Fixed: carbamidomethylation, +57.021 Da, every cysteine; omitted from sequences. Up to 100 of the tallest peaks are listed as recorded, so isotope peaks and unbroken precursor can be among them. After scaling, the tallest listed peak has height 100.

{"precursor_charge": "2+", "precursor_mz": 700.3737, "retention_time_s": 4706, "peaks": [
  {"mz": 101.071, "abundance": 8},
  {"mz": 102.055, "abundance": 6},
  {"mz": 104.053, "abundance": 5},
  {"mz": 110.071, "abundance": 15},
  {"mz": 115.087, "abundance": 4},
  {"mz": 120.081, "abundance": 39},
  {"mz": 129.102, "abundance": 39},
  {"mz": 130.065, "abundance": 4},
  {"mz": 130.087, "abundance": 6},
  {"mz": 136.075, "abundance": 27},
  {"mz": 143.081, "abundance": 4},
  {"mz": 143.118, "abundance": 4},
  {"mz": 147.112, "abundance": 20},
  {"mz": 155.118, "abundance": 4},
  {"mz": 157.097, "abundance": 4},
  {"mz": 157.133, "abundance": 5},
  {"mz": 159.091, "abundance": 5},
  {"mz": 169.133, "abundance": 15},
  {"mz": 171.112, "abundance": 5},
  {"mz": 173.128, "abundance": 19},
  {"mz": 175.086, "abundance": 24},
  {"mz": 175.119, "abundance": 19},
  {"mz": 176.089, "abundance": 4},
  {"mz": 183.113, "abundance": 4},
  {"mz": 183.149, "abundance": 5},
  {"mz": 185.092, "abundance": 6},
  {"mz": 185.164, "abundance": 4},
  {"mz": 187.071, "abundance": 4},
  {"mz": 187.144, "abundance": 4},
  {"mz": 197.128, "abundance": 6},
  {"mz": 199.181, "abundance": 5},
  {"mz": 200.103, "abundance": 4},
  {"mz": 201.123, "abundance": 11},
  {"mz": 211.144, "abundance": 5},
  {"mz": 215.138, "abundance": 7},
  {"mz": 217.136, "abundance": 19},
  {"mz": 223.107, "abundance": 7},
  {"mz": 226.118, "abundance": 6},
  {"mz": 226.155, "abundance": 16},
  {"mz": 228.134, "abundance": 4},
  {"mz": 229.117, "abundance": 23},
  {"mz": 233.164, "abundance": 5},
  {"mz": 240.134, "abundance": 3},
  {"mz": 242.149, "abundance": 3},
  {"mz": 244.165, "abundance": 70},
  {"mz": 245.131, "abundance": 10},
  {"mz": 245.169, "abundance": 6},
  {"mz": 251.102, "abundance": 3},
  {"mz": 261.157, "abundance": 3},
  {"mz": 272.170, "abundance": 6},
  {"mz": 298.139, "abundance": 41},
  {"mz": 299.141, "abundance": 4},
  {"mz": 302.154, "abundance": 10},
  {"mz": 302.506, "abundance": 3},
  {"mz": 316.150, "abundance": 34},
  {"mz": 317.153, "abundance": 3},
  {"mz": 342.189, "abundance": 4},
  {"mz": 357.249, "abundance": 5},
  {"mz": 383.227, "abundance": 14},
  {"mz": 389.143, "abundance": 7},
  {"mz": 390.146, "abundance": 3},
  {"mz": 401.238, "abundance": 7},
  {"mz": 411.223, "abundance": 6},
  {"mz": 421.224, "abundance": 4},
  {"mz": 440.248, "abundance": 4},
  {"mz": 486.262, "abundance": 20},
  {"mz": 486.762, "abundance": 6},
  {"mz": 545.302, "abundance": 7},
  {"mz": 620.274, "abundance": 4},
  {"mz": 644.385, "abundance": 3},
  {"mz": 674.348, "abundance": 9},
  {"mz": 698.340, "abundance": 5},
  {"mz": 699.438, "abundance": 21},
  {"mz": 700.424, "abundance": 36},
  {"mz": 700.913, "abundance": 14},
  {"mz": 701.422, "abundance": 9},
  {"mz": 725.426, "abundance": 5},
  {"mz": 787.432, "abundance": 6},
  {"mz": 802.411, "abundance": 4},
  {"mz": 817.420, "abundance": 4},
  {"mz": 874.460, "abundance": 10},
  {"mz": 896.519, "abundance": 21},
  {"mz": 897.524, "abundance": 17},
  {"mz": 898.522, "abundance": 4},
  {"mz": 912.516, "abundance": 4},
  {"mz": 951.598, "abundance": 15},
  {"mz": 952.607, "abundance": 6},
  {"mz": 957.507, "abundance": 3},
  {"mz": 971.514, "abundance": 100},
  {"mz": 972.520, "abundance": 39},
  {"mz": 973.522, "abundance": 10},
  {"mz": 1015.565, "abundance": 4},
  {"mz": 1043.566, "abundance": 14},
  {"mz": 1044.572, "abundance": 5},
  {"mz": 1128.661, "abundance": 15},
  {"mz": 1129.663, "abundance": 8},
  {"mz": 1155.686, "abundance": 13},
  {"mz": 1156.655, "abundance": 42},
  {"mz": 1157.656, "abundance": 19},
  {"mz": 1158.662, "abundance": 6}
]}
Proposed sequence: LDSIPSIEAALDR
Posterior probability: 0.99
Calculated monoisotopic mass: 1398.7355 Da | Precursor error: -1.9 ppm | Taxon: Nasonia vitripennis
Matched peaks: 175.12 = y1 | 545.30 = y5 | 674.35 = y6 | 787.43 = y7 | 874.46 = y8 | 971.51 = y9 | 486.26 = y9^2 | 229.12 = b2 | 316.15 = b3 | 298.14 = b3-18 | 411.22 = b4-18 | 201.12 = a2 | 102.06 = immonium E | 299.14 = b3-18 isotope | 317.15 = b3 isotope | 486.76 = y9^2 isotope | 972.52 = y9 isotope | 973.52 = y9 2nd isotope
Looks chimeric with: LMGFPDRLLLPK [z=2] - 147.11 = y1 | 244.17 = y2 | 245.13 = b2 | 302.15 = b3 | 357.25 = y3 | 951.60 = y8 | 1043.57 = b9 | 1155.69 = y10 | 1156.66 = b10

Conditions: Organism of origin: Nasonia vitripennis. Peptides were generated by digestion with trypsin. Analysis was carried out on Q Exactive HF.